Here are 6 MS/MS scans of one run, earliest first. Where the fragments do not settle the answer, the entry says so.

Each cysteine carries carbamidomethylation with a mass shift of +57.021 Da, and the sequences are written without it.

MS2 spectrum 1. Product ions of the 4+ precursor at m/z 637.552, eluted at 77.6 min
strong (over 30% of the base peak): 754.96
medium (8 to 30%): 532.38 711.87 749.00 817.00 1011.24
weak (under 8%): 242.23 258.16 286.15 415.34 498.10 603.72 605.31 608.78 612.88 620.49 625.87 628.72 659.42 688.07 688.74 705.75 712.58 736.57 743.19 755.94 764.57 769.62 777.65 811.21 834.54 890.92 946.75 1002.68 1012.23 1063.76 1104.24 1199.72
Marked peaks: 532.38 y9^2+; 688.07 y18^3+; 754.96 y20^3+; 817.00 y21^3+; 286.15 b2; 628.72 b11^2+; 743.19 b13^2+; 769.62 b20^3+; 749.00 y20-H2O^3+
Possible identities:
1) VWEASGHLNNFNDPMIDNK[+8.0142]DSK[+8.0142]: 99%
Theoretical neutral mass: 2546.1831 Da
Intensity explained: 70%

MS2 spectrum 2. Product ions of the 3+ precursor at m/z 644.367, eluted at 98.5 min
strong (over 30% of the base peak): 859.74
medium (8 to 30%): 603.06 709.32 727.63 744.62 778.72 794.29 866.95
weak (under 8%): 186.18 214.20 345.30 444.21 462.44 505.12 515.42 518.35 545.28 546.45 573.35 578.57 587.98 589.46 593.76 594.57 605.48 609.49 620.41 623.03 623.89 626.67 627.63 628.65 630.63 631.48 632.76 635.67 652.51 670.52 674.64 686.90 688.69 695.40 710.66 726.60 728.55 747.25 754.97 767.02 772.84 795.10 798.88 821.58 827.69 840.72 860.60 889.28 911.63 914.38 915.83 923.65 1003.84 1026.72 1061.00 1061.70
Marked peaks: 573.35 y5; 670.52 y6; 727.63 y7; 840.72 y8; 505.12 y10^2+; 709.32 y13^2+; 744.62 y14^2+; 794.29 y15^2+; 859.74 y16^2+; 214.20 b2; 345.30 b3; 444.21 b4; 923.65 b8; 462.44 b8^2+; 546.45 b10^2+; 603.06 b11^2+; 631.48 b12^2+; 728.55 y7 iso1
Possible identities:
1) NVMVALR[+10.0083]EPALGPTFGIK[+8.0142]: 99%
Theoretical neutral mass: 1930.0829 Da
Intensity explained: 65%

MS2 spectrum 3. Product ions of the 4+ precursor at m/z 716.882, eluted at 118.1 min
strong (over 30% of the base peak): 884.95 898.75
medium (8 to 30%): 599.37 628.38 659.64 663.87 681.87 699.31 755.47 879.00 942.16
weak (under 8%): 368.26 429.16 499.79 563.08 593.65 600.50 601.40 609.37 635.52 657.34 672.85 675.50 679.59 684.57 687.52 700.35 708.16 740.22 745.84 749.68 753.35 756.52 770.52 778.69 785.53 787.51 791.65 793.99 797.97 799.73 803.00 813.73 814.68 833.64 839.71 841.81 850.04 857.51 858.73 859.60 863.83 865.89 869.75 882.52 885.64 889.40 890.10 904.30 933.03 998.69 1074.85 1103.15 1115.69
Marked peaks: 787.51 y7; 850.04 y16^2+; 898.75 y17^2+; 942.16 y18^2+; 628.38 y18^3+; 998.69 y19^2+; 884.95 y25^3+; 879.00 y25-H2O^3+; 609.37 b6-H2O; 599.37 a6 or y17^3+
Possible identities:
1) IVPYGPIEISPAAQGVHYGQSVFEGLK[+8.0142]: 99%
Theoretical neutral mass: 2863.5000 Da
Intensity explained: 50%

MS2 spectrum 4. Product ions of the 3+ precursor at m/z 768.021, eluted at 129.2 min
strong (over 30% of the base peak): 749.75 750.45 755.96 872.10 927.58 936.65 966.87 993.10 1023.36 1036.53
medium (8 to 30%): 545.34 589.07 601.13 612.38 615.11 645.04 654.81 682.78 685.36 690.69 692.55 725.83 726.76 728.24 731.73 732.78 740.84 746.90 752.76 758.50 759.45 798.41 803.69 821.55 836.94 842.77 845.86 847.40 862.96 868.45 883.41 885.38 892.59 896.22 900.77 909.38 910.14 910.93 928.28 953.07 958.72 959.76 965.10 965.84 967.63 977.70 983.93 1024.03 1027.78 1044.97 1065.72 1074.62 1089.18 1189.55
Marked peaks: 798.41 y7; 872.10 y14^2+; 936.65 y15^2+; 993.10 y16^2+; 1036.53 y17^2+; 752.76 b12^2+; 803.69 b13^2+; 1074.62 b18^2+
Possible identities:
1) DDSLENTFHVWCTSDNLLK[+8.0142]: 99%
Theoretical neutral mass: 2301.0463 Da
Intensity explained: 22%

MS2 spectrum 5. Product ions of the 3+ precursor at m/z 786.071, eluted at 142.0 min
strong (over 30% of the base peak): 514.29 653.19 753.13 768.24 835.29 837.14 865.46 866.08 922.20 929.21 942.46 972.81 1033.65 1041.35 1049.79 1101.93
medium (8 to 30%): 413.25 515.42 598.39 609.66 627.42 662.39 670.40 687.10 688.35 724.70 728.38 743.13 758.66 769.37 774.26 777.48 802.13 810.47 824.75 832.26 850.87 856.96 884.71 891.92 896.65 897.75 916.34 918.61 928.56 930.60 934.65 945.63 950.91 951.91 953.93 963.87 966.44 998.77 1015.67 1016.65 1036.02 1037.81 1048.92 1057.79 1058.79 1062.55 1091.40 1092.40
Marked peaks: 413.25 y3; 514.29 y4; 627.42 y5; 662.39 y11^2+; 950.91 y16^2+; 670.40 b7; 934.65 b9; 1033.65 b10; 687.10 b13^2+; 865.46 b16^2+; 922.20 b17^2+; 972.81 b18^2+; 916.34 b9-H2O; 515.42 y4 iso1
Possible identities:
1) VGGELDVYTVPELEEVLTPMR[+10.0083]: 90%
Theoretical neutral mass: 2355.1907 Da
Intensity explained: 28%

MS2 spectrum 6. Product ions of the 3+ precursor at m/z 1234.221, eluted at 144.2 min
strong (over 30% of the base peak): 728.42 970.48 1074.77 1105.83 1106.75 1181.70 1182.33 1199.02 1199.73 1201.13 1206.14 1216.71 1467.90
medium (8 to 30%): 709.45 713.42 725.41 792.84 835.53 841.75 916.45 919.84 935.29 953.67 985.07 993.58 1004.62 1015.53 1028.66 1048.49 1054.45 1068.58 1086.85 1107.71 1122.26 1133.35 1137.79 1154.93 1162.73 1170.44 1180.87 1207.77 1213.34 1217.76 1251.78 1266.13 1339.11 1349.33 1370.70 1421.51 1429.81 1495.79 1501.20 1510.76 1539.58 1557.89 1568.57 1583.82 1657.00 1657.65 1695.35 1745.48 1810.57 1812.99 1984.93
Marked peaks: 1048.49 y9; 1105.83 y10; 1657.00 y15; 970.48 b9; 1370.70 b26^2+; 1557.89 y14 or b14
Possible identities:
1) NASNESFGYTEDEIVSSDVVGMTYGSLFDATQTR[+10.0083]: 60%

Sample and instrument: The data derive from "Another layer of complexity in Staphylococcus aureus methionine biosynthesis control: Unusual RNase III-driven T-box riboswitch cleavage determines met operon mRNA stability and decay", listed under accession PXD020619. The sample analysed here came from Staphylococcus aureus subsp. aureus str. Newman. Proteins were digested with trypsin. For these spectra the fragmentation method was CID. Low-resolution MS/MS; allow 0.5 m/z on fragment masses.